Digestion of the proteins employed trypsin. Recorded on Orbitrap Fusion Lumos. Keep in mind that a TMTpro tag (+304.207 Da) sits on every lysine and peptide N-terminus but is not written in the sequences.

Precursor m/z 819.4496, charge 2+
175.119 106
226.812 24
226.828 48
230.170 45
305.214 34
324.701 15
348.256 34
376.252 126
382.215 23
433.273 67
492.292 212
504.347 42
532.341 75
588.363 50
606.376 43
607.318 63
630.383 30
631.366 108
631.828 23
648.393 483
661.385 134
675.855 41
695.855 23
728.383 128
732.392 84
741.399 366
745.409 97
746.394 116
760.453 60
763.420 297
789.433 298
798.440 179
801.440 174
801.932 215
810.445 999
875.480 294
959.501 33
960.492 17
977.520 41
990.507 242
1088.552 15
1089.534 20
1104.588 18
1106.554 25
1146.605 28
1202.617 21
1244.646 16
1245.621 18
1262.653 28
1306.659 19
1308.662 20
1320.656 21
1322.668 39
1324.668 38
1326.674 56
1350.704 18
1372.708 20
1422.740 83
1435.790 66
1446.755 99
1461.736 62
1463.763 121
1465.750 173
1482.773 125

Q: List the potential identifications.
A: AGVEVDDRGFIR (confidence 0.99)

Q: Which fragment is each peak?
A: y1 = 175.119; tag ion = 305.214; a1 = 348.256; b1 = 376.252; y6²⁺ = 382.215; b2 = 433.273; y4 = 492.292; a3 = 504.347; b3 = 532.341; y5-NH3 = 631.366; y11²⁺ = 631.828; y5 = 648.393; b4 = 661.385; b10²⁺ = 675.855; b11²⁺ = 732.392; y6-H2O = 745.409; y6-NH3 = 746.394; b5 = 760.453; y6 = 763.420; precursor-H2O²⁺ = 810.445; b6 = 875.480; y8-H2O = 959.501; y8-NH3 = 960.492; y8 = 977.520; b7 = 990.507; y9-H2O = 1088.552; y9-NH3 = 1089.534; y9 = 1106.554; b8 = 1146.605; y11-H2O = 1244.646; y11-NH3 = 1245.621; y11 = 1262.653; b10 = 1350.704; b11-NH3 = 1446.755

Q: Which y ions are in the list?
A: y1, y4, y5, y6, y8, y9 and y11.

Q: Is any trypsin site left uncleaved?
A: Yes; the enzyme missed 1, after R8.

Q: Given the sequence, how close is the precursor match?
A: With a calculated m/z of 819.4502, the error comes to -0.7 ppm.